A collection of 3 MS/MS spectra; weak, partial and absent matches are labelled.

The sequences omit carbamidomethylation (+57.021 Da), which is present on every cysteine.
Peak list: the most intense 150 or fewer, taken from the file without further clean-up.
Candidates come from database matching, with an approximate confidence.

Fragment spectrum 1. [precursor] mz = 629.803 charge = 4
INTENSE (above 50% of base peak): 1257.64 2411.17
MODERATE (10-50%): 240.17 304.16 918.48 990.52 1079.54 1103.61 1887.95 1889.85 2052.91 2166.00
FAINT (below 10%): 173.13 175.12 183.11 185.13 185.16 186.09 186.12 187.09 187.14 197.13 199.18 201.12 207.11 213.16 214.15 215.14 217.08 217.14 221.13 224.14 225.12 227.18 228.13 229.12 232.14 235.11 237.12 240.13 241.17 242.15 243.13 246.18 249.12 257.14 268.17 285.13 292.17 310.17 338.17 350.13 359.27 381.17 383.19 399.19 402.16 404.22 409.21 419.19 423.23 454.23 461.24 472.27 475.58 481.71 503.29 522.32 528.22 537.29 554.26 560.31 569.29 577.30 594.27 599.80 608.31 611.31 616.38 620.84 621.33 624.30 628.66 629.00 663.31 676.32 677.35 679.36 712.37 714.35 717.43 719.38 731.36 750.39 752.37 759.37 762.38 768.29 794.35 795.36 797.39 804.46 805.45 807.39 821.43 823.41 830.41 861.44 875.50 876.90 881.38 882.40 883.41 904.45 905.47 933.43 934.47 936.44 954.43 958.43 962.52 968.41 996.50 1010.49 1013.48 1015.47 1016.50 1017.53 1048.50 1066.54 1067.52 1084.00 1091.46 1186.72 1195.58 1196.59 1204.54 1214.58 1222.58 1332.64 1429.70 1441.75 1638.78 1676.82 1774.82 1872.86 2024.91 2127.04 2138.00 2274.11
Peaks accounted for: none made
Top hit: unidentified
Measured neutral mass: 2515.183 Da

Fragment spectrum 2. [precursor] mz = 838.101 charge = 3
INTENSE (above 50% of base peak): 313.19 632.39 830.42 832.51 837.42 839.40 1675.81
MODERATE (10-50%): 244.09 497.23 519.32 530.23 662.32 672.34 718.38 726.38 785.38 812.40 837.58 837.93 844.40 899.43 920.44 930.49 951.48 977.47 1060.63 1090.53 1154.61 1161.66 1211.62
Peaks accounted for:
519.32 y5
632.39 y6 +L
832.51 y8 +SL
1060.63 y10 +DL
1161.66 y11 +T
662.32 b7
977.47 b10 +SLD
1090.53 b11 +I
497.23 b6-H2O
Top hit: LGSAADFSLDIMETDLSLLTASIK as its M+1 isotope
Match confidence: 0.90
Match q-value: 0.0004
Measured neutral mass: 2511.281 Da (M+1 peak)

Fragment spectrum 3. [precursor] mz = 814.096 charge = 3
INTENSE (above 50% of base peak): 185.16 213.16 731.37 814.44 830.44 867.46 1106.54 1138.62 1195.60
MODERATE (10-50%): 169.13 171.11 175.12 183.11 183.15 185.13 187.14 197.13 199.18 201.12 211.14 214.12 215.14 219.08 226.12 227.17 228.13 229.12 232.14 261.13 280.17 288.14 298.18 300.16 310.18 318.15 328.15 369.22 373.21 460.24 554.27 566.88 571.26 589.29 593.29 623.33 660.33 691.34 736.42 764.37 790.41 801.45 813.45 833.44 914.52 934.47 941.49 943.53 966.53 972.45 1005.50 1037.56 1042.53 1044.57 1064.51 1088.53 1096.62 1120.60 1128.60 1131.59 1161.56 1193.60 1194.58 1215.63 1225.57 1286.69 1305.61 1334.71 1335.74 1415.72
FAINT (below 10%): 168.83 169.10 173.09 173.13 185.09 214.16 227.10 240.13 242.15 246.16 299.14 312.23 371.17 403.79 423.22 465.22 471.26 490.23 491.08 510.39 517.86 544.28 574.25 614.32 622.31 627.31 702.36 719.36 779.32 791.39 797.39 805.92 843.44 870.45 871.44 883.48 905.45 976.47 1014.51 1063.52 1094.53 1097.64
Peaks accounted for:
310.18 y2 +YK
623.33 y5 +AEI
736.42 y6 +L
867.46 y7 +M
966.53 y8 +V
1037.56 y9 +A
1138.62 y10 +T
1334.71 y12 +PV
790.41 y21^3+
219.08 b2 +AM(ox)
318.15 b3 +V
465.22 b4 +F
1005.50 b9
1106.54 b10 +T
702.36 b13^2+ +PVT
1120.60 y10-H2O
941.49 b9-CH4SO
1042.53 b10-CH4SO
1088.53 b10-H2O
593.29 b11-H2O^2+
280.17 TPV-H2O internal
298.18 TPV internal
Top hit: AM(ox)VFKPSPMTPVTAVMLAEIYK
Match confidence: 0.99
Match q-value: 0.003
Measured neutral mass: 2439.266 Da
Cleavage: one end was not made by the enzyme

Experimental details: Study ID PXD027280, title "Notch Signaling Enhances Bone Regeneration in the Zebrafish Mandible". Sample origin: Danio rerio. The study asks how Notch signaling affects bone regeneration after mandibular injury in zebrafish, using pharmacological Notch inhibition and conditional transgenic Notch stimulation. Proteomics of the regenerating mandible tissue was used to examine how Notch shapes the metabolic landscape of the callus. Digestion enzyme: trypsin. The mass spectrometer used for acquisition was Q Exactive HF. Where isotope peaks gave a fragment's charge, it was converted to its singly charged m/z.